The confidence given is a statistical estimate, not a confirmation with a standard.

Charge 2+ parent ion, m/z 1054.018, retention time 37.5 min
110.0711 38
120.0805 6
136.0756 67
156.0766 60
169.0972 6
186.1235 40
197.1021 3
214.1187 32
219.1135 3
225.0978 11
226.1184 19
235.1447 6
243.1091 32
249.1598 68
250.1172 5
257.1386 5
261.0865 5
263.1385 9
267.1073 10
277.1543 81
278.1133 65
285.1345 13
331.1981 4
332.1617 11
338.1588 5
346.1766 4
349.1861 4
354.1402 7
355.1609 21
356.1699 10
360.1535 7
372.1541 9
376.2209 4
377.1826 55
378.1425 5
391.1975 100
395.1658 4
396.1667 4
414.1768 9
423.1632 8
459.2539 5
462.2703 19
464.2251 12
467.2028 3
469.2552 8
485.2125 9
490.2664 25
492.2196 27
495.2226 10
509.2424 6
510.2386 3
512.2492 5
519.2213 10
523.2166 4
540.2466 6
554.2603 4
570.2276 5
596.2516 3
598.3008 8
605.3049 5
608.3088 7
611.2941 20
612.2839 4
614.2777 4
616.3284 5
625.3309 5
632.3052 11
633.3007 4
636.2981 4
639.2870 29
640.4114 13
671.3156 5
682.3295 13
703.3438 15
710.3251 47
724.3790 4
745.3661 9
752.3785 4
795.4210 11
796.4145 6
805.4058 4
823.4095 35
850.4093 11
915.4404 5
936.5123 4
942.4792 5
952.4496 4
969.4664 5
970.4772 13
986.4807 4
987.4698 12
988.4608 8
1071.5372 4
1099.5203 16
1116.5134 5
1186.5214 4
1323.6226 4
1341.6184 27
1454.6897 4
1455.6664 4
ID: IYNVYLPQEHFALFESH
Reliability: firm, 99%
Formula: C101H139N23O27 | Calculated monoisotopic mass: 2106.0211 Da | Intensity explained: 75% | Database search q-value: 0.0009 | Measured neutral mass: 2106.021 Da | Peptide ends: one end was not made by the enzyme | Stretches of unproven order: I1-Y2, Y5-L6, P7-Q8
What each peak is:
- y1, 156.0766
- y2, 243.1091
- y3, 372.1541
- y4, 519.2213
- y5, 632.3052
- y6, 703.3438
- y7, 850.4093
- y8, 987.4698
- y9, 1116.5134
- y11, 1341.6184
- y11^2+, 671.3156
- b2, 277.1543
- b3, 391.1975
- b4, 490.2664
- y2-H2O, 225.0978
- y3-H2O, 354.1402
- y8-H2O, 969.4664
- y10-NH3^2+, 614.2777
- y11-H2O, 1323.6226
- b5-NH3, 636.2981
- a2, 249.1598
- a4, 462.2703
- int. NV-CO, 186.1235
- int. NV, 214.1187
- int. FA, 219.1135
- int. PQ, 226.1184
- int. VY-CO, 235.1447
- int. YN-CO, 250.1172
- int. HF-CO, 257.1386
- int. VY, 263.1385
- int. EH, 267.1073
- int. YN, 278.1133
- int. HF, 285.1345
- int. PQE, 355.1609
- int. HFA, 356.1699
- int. VYL, 376.2209
- int. YNV, 377.1826
- int. QEH, 395.1658
- int. EHF-H2O, 396.1667
- int. EHF, 414.1768
- int. HFAL, 469.2552
- int. EHFA, 485.2125
- int. PQEH, 492.2196
- int. YNVY, 540.2466
- int. PQEHF, 639.2870
- int. PQEHFA, 710.3251
- immonium H, 110.0711
- immonium F, 120.0805
- immonium Y, 136.0756

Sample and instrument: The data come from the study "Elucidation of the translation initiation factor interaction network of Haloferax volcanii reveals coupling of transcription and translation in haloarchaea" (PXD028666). Derived from Haloferax volcanii. The sample: material: cytoplasmic extract, nickel affinity eluate; extract: His6-tag co-affinity isolation, tryptic digest. The proteins had been digested by trypsin. Fragmentation: HCD; instrument: LTQ Orbitrap Velos.